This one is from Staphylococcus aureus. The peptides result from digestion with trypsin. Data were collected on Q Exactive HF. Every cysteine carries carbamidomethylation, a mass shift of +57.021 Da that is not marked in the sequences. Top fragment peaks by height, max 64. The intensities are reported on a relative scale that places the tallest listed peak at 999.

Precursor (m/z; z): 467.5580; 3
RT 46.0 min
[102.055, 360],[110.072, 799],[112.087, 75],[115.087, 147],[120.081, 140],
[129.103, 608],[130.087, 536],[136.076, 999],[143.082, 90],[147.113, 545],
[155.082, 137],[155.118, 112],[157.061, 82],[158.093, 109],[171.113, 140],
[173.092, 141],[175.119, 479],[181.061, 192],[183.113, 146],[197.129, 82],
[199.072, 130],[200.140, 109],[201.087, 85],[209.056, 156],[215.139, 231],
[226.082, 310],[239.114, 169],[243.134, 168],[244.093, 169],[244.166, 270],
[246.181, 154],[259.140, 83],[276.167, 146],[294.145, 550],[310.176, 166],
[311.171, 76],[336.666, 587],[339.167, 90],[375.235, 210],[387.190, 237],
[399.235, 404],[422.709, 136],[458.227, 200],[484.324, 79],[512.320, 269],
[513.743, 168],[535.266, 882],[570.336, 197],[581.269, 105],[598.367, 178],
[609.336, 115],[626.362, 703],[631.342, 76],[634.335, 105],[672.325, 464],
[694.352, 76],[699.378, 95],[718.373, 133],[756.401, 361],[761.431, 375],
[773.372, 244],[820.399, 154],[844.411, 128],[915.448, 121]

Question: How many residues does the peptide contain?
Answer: 12 amino acid residues.

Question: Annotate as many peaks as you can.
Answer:
175.119: y1 +R
276.167: y2 +T
375.235: y3 +V
535.266: y4 +C
672.325: y5 +H
336.666: y5^2
773.372: y6 +T
387.190: y6^2
844.411: y7 +A
422.709: y7^2
915.448: y8 +A
458.227: y8^2
244.093: b2 +EN
158.093: y1-17
259.140: y2-17
513.743: y9-18^2
226.082: b2-18
339.167: b3-18
102.055: a1
110.072: immonium H
112.087: immonium R-17

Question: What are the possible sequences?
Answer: ENLEAATHCVTR, probability 99%

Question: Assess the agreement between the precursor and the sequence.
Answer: The error is +0.5 ppm relative to the theoretical m/z of 467.5577.